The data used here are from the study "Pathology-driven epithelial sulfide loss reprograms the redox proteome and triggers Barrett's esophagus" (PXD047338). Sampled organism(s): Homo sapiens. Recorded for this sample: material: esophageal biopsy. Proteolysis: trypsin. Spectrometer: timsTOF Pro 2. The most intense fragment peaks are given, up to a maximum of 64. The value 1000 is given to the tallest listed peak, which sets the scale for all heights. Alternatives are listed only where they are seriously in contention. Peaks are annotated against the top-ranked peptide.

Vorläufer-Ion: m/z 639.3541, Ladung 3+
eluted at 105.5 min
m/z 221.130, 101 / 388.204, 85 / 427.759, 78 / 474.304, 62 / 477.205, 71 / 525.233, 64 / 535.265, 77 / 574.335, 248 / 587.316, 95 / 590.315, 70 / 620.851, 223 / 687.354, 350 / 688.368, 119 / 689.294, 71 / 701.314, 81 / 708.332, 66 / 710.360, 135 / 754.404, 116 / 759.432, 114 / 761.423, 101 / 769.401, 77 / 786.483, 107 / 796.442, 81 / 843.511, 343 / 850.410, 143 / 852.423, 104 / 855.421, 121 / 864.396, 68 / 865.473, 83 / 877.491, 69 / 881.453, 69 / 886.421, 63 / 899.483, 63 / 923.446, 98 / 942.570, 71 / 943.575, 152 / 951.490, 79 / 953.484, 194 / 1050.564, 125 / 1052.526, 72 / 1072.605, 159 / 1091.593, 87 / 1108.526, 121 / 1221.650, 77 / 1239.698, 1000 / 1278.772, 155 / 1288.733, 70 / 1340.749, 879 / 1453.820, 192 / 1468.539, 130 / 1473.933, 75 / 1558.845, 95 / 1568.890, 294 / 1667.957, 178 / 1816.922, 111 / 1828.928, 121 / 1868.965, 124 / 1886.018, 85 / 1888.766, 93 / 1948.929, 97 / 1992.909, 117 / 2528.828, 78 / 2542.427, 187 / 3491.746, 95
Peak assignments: 221.130 (a2), 574.335 (y5), 786.483 (y7), 843.511 (y8), 899.483 (y17-NH3++), 942.570 (y9), 1239.698 (y12), 1340.749 (y13), 1453.820 (y14), 1568.890 (y15), 1667.957 (y16)
Top hit: TFVN(deam)ITPAEVGVLVGKDR, probability 55%; alternatively TFVNITPAEVGVLVGKDR isolated at M+1, probability 35%
Either deamidation, or the instrument picked a heavier isotope.
Taxon: Homo sapiens
Measured neutral mass: 1915.040 Da